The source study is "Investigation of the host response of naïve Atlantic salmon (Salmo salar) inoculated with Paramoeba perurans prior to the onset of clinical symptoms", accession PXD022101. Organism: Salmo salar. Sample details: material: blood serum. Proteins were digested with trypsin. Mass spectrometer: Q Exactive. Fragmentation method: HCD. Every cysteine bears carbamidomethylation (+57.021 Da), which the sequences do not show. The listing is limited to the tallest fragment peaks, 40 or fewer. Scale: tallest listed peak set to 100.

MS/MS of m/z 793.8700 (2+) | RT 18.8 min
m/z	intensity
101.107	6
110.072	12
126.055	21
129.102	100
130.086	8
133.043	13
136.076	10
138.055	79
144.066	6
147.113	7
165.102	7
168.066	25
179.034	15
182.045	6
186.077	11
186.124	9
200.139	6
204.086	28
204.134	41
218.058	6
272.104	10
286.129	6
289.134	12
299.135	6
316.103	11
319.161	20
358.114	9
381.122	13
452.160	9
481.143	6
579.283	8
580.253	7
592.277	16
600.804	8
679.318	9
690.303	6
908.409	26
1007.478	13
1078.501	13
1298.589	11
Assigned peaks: a(1) 101.107 | y(1)-18 129.102 | y(1)-17 130.086 | imm. C(cam) 133.043 | imm. Y 136.076 | y(1) 147.113 | y(2)-18 186.124 | y(2) 204.134 | b(2)-17 272.104 | b(2) 289.134 | y(3) 319.161 | internal-CGY 381.122 | internal-CGYA 452.160 | b(5) 580.253 | y(5) 592.277 | b(6) 679.318 | y(8) 908.409 | y(9) 1007.478 | y(10) 1078.501 | y(12) 1298.589
Peptide matches:
- KCGYAVSTQCIDGK - 99%
Bond coverage: 8 of 13 | Measured neutral mass: 1585.725 Da | Residues the ladder does not order: K1-C2, G3-Y4, S7-Q9, C10-I11